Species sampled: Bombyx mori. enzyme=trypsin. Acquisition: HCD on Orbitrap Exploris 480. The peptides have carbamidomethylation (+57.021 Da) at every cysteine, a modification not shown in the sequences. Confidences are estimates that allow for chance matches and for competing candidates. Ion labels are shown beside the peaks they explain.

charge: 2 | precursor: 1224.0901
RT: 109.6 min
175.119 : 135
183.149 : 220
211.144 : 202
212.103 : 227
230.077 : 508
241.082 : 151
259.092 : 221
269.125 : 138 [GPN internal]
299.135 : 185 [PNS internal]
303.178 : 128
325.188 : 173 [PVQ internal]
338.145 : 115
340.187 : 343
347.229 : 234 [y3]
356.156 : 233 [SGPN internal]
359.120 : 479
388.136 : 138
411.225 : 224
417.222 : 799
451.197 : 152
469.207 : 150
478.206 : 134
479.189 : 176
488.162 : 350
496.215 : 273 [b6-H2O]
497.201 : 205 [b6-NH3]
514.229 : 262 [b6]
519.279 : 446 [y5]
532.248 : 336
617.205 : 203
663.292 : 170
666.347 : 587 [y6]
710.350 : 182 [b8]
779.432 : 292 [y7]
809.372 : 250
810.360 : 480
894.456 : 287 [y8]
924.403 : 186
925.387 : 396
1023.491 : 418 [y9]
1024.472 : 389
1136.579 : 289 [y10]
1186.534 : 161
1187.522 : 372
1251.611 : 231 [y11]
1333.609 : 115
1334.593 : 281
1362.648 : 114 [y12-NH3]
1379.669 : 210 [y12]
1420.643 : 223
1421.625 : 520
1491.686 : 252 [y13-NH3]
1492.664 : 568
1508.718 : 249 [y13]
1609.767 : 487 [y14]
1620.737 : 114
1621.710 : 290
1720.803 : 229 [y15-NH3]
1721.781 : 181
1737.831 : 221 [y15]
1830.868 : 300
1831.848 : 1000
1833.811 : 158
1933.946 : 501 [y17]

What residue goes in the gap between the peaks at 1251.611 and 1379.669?
With a residue mass of 128.059, glutamine (Q) matches the gap of 128.058.

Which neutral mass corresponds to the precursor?
Neutral mass: 2446.166 Da; formula: (m/z − 1.00728) × 2.

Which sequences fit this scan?
ASGPNSPVQTEQDIEDIFGDSLK (probable, 90%)